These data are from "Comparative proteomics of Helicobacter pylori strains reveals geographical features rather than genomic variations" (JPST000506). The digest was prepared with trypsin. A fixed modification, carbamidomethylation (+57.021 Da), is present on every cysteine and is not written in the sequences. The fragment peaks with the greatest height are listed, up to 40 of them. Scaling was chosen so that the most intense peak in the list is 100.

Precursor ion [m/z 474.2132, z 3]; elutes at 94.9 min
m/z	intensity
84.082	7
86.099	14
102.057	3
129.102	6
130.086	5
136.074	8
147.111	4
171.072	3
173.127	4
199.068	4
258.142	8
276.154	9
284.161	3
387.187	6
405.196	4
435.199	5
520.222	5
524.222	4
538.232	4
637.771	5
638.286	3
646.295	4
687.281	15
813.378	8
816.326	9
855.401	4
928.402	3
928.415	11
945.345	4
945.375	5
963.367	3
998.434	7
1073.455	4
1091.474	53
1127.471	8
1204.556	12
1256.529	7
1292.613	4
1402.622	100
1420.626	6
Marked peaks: y1 +K (147.111), y2 +E (276.154), y3 +E (405.196), y4 +D (520.222), y6 +RH (813.378), y7 +D (928.415), y8 +Y (1091.474), y9 +I (1204.556), y10 2+ +S (646.295), b10 2+ (637.771), y1-H2O (129.102), y1-NH3 (130.086), y2-H2O (258.142), y3-H2O (387.187), y8-H2O (1073.455), b2-H2O (199.068), b8-H2O (998.434), b9-H2O (1127.471), b10-H2O (1256.529), a1 (102.057), prec (1420.626), internal YDR (435.199), internal DRHD (524.222), internal RHDE (538.232), imm. L/I (86.099), imm. Y (136.074)
Peptide: ESIYDRHDEEK, probability 0.99
PTMs: none | Elemental formula: C59H89N17O24 | Calculated monoisotopic mass: 1419.6266 Da | Mass error: -6.2 ppm | Neutral mass: 1419.618 Da